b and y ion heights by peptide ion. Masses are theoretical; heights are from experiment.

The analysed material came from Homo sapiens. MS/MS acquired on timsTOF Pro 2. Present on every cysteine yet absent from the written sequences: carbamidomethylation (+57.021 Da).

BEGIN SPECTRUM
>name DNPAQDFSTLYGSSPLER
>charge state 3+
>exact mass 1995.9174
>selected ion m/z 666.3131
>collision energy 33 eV
m/z                  RelativeIntensity    Ion
==============================================================
230.077              612                  b2
398.167              627                  b4
454.727              520                  y8²⁺
514.298              918                  y4
526.226              566                  b5
601.330              714                  y5
688.362              693                  y6
736.357              285                  y13²⁺
745.384              999                  y7
788.321              622                  b7
908.447              810                  y8
1122.579             581                  y10
END SPECTRUM

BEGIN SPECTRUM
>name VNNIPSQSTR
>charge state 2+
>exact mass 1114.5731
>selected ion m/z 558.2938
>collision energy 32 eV
m/z                  RelativeIntensity    Ion
==============================================================
328.162              501                  b3
441.246              636                  b4
675.342              999                  y6
788.426              662                  y7
902.469              636                  y8
1016.512             333                  y9
END SPECTRUM

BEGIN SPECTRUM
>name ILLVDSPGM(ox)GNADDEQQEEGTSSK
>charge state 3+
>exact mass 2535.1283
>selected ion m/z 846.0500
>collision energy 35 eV
m/z                  RelativeIntensity    Ion
==============================================================
227.175              579                  b2
321.177              556                  y3
340.259              310                  b3
439.328              903                  b4
479.246              679                  y5
554.355              559                  b5
561.749              733                  y10²⁺
608.289              358                  y6
619.263              999                  y11²⁺
641.387              515                  b6
737.331              368                  y7
738.440              327                  b7
865.390              276                  y8
942.496              259                  b9
948.382              430                  y18²⁺
991.898              89                   y19²⁺
993.448              348                  y9
999.518              283                  b10
1049.411             181                  y20²⁺
1098.945             515                  y21²⁺
1113.561             375                  b11
1122.491             355                  y10
1423.582             78                   y13
END SPECTRUM

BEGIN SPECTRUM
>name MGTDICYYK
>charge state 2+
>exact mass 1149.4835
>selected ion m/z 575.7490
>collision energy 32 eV
m/z                  RelativeIntensity    Ion
==============================================================
310.176              704                  y2
473.239              569                  y3
518.228              497                  b5
633.270              719                  y4
678.259              404                  b6
746.354              502                  y5
861.381              999                  y6
962.429              424                  y7
1019.450             979                  y8
END SPECTRUM